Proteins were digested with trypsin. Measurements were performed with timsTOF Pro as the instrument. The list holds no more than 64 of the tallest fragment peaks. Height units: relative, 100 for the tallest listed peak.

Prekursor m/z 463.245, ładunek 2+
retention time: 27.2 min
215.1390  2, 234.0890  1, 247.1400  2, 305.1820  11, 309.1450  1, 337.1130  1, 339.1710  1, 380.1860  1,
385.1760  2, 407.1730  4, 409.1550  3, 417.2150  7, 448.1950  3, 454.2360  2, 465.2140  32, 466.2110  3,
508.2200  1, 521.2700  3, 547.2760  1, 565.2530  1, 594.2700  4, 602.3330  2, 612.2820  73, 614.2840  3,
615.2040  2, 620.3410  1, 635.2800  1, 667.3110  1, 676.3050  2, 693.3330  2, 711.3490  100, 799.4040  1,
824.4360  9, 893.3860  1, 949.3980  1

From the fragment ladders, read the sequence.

In neutral form, the 2+ precursor at m/z 463.245 has a mass of 924.475 Da.

Reading from the C-terminal end, the y series starts at water plus a proton (19.018):
y? 305.1820: +286.1642 = a gap (residues unknown)
y? 465.2140: +160.0320 = C(+57.02)
y? 612.2820: +147.0680 = F
y? 711.3490: +99.0670 = V
y? 824.4360: +113.0870 = L/I
From the end of the y ladder to the whole peptide (MH+): 101.05 = T

Partial sequence: TLVFC(+57.02)[gap 286.1642]. I and L are not distinguished.

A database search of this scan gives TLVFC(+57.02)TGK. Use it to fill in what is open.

286.1642 = TGK (calculated 286.164)
Calculated mass 924.474 Da; observed 924.475 Da.

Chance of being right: 99%
Explained peaks: b_2 = 215.1390, y_3 = 305.1820, int(VFC(+57.02)) = 407.1730, int(FC(+57.02)T) = 409.1550, p-H2O^2 = 454.2360, y_4 = 465.2140, int(VFC(+57.02)T) = 508.2200, y_5-H2O = 594.2700, y_5 = 612.2820, y_6-H2O = 693.3330, y_6 = 711.3490, y_7 = 824.4360